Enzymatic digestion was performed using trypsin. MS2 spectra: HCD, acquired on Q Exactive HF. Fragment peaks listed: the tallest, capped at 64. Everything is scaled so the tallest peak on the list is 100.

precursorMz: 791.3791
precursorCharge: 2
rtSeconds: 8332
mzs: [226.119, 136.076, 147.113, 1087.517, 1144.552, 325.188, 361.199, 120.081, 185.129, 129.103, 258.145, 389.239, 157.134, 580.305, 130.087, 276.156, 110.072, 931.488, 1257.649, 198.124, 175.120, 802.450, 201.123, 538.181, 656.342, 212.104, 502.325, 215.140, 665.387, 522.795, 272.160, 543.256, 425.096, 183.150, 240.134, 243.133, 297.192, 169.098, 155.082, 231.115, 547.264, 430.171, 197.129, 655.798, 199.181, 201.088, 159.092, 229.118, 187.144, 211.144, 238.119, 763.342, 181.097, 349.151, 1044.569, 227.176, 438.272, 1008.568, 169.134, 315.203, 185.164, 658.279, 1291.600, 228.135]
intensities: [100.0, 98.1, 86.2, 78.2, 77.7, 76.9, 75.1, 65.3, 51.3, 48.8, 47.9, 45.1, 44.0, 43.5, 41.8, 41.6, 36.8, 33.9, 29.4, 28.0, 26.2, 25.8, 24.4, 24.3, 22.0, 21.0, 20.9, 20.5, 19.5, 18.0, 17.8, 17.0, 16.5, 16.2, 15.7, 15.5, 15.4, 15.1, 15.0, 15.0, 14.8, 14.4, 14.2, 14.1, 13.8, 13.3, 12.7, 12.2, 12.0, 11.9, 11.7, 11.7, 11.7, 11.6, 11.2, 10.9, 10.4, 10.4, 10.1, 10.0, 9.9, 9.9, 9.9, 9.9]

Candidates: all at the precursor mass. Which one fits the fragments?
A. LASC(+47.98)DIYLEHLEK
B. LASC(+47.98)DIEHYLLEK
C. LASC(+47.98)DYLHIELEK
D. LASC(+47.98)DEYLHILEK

B = LASC(+47.98)DIEHYLLEK.

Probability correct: 90%
Fragment assignments: 110.07 is Imm-H, 129.10 is y1-H2O, 130.09 is y1-NH3, 136.08 is Imm-Y, 147.11 is y1, 157.13 is a2, 185.13 is b2, 258.15 is y2-H2O, 272.16 is b3, 276.16 is y2, 389.24 is y3, 425.10 is internal ASC(+47.98)D, 430.17 is internal EHY, 502.33 is y4, 522.80 is y8++, 538.18 is b5, 543.26 is internal IEHY, 580.31 is y9++, 655.80 is y10++, 665.39 is y5, 802.45 is y6, 931.49 is y7, 1044.57 is y8